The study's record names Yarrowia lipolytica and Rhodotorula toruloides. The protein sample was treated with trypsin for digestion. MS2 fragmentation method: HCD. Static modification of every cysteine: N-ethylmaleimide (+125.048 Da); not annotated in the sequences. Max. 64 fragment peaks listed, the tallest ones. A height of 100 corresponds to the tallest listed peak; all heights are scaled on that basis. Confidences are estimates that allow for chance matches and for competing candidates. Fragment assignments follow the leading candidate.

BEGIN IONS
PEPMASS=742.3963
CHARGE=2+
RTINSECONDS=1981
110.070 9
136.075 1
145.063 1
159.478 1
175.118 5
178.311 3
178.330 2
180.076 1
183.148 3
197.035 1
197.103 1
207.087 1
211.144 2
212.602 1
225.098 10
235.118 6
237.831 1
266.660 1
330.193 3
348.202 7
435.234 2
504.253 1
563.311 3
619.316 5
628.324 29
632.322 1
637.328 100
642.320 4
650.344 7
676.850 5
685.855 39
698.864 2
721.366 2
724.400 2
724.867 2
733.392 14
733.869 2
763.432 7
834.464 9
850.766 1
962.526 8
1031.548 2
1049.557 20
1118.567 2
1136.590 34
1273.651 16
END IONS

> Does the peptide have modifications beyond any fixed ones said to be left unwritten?
None to report.

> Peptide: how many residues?
Residues: 14.

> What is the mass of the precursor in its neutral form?
Neutral mass: 1482.778 Da; formula: (m/z − 1.00728) × 2.

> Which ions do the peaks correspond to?
110.07 -> imm(H), 175.12 -> y1, 183.15 -> a2, 197.10 -> HS-CO internal, 207.09 -> HS-H2O internal, 211.14 -> b2, 225.10 -> HS internal, 235.12 -> PH internal, 330.19 -> b3-H2O, 348.20 -> b3, 435.23 -> b4, 504.25 -> b5-H2O, 563.31 -> y5, 628.32 -> y12-H2O++, 632.32 -> b6-H2O, 637.33 -> y12++, 650.34 -> y6, 676.85 -> y13-H2O++, 685.86 -> y13++, 721.37 -> b7, 733.39 -> p-H2O++, 763.43 -> y7, 834.46 -> y8, 962.53 -> y9, 1031.55 -> y10-H2O, 1049.56 -> y10, 1118.57 -> y11-H2O, 1136.59 -> y11, 1273.65 -> y12

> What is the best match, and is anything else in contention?
LPHSSQALSSSTLR (0.99)